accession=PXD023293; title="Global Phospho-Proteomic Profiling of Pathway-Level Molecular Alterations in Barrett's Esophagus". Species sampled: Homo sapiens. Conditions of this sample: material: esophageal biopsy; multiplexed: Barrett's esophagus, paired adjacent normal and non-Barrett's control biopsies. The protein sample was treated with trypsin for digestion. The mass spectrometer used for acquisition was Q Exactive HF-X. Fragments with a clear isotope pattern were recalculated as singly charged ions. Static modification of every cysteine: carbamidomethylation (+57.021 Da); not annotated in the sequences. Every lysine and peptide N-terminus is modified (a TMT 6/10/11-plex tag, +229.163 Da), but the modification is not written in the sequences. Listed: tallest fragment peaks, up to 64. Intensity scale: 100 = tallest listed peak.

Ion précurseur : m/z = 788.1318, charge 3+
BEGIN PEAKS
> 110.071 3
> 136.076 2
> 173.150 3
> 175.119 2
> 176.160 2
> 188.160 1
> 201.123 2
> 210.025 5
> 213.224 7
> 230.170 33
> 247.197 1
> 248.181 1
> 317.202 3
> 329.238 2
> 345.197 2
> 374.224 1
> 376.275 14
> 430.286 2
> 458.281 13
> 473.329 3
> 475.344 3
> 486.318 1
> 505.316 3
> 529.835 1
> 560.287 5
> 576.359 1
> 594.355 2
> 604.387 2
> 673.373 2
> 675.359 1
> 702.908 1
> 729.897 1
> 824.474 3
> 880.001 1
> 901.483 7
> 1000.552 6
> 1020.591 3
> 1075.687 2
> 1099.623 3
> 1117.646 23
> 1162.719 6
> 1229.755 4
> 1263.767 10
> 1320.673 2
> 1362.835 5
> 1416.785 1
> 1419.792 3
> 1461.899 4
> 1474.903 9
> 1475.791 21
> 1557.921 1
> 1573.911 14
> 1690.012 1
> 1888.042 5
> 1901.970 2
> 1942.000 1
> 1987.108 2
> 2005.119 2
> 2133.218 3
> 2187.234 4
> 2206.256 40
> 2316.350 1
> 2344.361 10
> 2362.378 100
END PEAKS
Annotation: parent = 2362.38, intact tag = 230.17, y1 = 376.28, y7 = 1263.77, b7 = 901.48, b8 = 1000.55, y6 = 1162.72, y8 = 1362.84, b14 = 1888.04, b4 = 560.29, y9 = 1461.90, y2 = 475.34, b9 = 1099.62, b1 = 317.20, b15 = 1987.11, y3 = 604.39, y5 = 1075.69, b5 = 673.37, y11 = 1690.01, b13++ = 880.00, b2 = 374.22, y5-NH3++ = 529.84
Best match: SGGELDIVVTSNKEVK
ID confidence: very strong
Modifications: only the fixed ones; Molecular formula: C95[13C]12H183N22[15N]3O33; Calculated monoisotopic mass: 2361.3724 Da; Precursor mass error: +0.5 ppm; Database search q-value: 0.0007; Protein's organism: Homo sapiens; Measured neutral mass: 2361.374 Da